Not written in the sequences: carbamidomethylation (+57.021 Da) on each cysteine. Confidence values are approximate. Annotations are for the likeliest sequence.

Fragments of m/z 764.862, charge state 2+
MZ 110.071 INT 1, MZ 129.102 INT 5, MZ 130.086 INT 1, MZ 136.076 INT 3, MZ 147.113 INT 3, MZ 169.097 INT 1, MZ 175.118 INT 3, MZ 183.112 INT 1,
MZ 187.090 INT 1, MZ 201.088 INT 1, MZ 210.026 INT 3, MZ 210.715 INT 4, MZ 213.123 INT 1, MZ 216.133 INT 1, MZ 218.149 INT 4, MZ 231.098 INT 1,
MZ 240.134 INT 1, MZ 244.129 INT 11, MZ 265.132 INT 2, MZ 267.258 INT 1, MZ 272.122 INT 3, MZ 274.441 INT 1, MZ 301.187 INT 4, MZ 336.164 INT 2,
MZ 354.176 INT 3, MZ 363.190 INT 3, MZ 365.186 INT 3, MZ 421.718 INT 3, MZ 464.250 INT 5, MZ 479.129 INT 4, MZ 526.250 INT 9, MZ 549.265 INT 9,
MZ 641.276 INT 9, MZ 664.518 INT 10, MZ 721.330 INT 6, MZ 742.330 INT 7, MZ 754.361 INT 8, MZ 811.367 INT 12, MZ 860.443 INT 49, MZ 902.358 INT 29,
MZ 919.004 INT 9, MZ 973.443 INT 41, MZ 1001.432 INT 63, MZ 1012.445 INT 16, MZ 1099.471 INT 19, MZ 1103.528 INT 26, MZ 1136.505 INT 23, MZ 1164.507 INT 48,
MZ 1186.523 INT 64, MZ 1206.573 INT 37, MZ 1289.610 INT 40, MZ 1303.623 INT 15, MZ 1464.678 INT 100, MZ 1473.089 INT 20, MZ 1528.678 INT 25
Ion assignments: y11 1186.523 | y10 1099.471 | y9 1012.445 | b3 244.129 | y4 526.250 | y5 641.276 | y6 754.361 | y1-H2O 129.102 | immonium Y 136.076 | y1 147.113 | y3 363.190 | y1-NH3 130.086 | a3 216.133
Candidate sequences:
1. SGVVSSGNSLDYTDK 0.99
Modified residues: none
Molecular formula: C63H101N17O27
Intensity explained: 20%
Bond coverage: 9 of 14
Protein match: Nucleoside phosphorylase domain-containing protein (CHLRE_03g162550v5, A0A2K3DWH6)
Taxon: Chlamydomonas reinhardtii
Residues the ladder does not order: S1-V3, G7-S9, T13-D14

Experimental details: The biological material was derived from Chlamydomonas reinhardtii. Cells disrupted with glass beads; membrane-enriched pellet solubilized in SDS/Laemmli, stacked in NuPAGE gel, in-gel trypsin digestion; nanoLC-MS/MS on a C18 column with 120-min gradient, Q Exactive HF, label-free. Experimental condition: material: cells, membrane-enriched pellet; treatment: UV-B; time: 16 h; medium: High Salt Medium. Digestion enzyme: trypsin. The instrument was Q Exactive HF.